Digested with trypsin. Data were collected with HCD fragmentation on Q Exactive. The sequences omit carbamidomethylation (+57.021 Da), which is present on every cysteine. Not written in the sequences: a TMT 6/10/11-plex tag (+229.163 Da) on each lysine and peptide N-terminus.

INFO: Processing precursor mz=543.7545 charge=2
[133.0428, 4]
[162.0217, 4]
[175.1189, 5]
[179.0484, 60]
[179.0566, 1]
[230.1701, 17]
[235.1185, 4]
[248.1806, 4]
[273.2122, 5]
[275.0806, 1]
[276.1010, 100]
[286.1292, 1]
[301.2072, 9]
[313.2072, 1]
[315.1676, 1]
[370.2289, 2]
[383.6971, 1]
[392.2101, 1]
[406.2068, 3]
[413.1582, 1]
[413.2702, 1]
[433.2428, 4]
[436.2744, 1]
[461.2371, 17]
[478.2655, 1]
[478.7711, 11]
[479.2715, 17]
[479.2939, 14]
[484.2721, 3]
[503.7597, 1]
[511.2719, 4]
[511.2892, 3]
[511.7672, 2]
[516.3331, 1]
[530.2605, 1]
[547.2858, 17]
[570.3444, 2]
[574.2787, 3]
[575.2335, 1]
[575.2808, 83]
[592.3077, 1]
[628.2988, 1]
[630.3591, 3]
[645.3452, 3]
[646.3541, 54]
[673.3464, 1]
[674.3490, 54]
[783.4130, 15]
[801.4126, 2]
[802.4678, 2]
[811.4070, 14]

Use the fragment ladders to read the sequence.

The precursor appears at m/z 543.7545 with charge 2+; its neutral mass is 1085.494 Da.

y ladder as read from the C-terminus, with water plus a proton (19.018) as the base:
y1 179.0484: +160.0306 = C(+57.02)
y2 276.1010: +97.0526 = P
y3 413.1582: +137.0572 = H
Step from the last y ion to MH+: 673.34 = residues not identified by this step

From a start of one proton (1.007), the b ions read from the N-terminal end:
b1 301.2072: +300.1999 = A with the terminal +229.16
b2 461.2371: +160.0299 = C(+57.02)
b3 575.2808: +114.0437 = N
b4 674.3490: +99.0682 = V
b5 811.4070: +137.0580 = H
Interval from the last b ion to the full peptide (MH+ less H2O): 257.08 = maybe C(+57.02) + P, or E + Q; order not shown

ACNVHPC, calculated mass 1085.495 Da, is the peptide that was matched.

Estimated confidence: 0.99
Annotation:
133.0428 → imm(C(cam))
179.0484 → y1
230.1701 → whole tag
235.1185 → internal HP
273.2122 → a1
275.0806 → internal CN
276.1010 → y2
301.2072 → b1
406.2068 → b5^2
413.1582 → y3
433.2428 → a2
461.2371 → b2
547.2858 → a3
575.2808 → b3
646.3541 → a4
674.3490 → b4
783.4130 → a5
811.4070 → b5